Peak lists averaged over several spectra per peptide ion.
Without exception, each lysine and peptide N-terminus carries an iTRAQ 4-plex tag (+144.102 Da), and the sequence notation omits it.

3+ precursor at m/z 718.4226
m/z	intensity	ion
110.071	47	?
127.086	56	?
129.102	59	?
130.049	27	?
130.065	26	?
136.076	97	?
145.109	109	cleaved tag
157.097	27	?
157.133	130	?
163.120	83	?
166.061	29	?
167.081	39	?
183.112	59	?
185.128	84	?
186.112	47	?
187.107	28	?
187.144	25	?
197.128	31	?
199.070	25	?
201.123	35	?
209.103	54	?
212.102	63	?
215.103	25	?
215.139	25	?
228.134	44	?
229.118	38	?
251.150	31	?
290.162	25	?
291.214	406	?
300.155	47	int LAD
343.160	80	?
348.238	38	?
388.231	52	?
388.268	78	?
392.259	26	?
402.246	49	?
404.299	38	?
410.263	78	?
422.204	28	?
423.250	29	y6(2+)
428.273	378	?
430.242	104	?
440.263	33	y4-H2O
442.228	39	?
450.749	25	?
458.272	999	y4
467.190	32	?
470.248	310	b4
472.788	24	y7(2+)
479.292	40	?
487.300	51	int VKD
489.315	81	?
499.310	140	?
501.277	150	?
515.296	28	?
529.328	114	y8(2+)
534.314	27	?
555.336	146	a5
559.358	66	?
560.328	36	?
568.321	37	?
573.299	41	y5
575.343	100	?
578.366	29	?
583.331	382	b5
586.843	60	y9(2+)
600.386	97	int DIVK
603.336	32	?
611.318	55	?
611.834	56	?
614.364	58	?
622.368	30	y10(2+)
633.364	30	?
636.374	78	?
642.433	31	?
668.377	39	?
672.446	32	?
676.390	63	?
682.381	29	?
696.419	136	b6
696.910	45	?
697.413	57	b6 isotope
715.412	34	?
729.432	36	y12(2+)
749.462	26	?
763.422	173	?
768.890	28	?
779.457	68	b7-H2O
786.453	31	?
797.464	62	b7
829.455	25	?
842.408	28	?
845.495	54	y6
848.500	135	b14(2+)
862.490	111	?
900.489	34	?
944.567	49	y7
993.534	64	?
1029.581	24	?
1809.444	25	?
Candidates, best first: {"GGPNIITLADIVKDPVSR": 0.99}
PTMs: only the fixed ones | Chemical formula: C90[13C]6H165N25[15N]2O28 | Calculated mass: 2152.2459 Da | Explained intensity: 40%

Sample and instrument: Sample species: Plasmodium falciparum. Method used for fragmentation: HCD.